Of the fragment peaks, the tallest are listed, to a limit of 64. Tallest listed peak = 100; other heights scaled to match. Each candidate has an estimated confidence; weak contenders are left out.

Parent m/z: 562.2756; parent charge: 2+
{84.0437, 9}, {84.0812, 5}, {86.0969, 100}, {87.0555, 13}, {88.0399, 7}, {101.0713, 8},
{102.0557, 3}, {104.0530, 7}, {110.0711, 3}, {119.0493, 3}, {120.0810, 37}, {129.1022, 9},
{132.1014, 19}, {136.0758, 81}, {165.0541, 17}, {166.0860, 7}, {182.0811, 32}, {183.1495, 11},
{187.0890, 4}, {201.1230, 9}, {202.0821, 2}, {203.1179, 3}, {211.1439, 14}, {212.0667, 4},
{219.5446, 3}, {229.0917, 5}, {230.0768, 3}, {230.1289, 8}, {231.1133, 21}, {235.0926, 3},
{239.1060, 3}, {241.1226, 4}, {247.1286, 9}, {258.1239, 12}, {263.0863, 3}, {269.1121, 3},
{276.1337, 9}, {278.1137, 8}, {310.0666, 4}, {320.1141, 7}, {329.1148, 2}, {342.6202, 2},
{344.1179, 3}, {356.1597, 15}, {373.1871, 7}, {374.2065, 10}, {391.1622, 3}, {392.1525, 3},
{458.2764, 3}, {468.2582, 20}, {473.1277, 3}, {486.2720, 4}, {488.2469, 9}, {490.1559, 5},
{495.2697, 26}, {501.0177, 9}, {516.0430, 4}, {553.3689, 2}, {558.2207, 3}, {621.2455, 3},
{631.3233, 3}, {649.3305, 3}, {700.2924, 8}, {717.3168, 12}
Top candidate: QFPLYNNDI (confident, 99%)
Chemical formula: C52H74N12O16
Calculated mass: 1122.5346 Da
Species: Homo sapiens
Neutral mass: 1122.537 Da
Order not fixed by the main ion series: Q1-F2
Labelled peaks: Q-NH3 immonium 84.04 | L/I immonium 86.10 | N immonium 87.06 | D immonium 88.04 | a1 101.07 | F immonium 120.08 | y1 132.10 | Y immonium 136.08 | int. PL-CO 183.15 | int. ND-CO 202.08 | int. PL 211.14 | int. NN 229.09 | int. ND 230.08 | y2 247.13 | b2-H2O 258.12 | b2 276.13 | int. YN 278.11 | int. NND 344.12 | b3-NH3 356.16 | b3 373.19 | int. PLY 374.21 | a4 458.28 | b4-H2O 468.26 | b4 486.27 | int. PLYN 488.25 | y5-NH3 621.25 | b5-H2O 631.32 | b5 649.33 | int. PLYNND 717.32

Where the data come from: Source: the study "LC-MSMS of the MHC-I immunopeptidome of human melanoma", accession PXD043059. Material from Homo sapiens was analysed. The sample: extract: MHC class I immunoprecipitated peptides. The peptides went into the measurement without being digested by a protease. Instrument = orbitrap.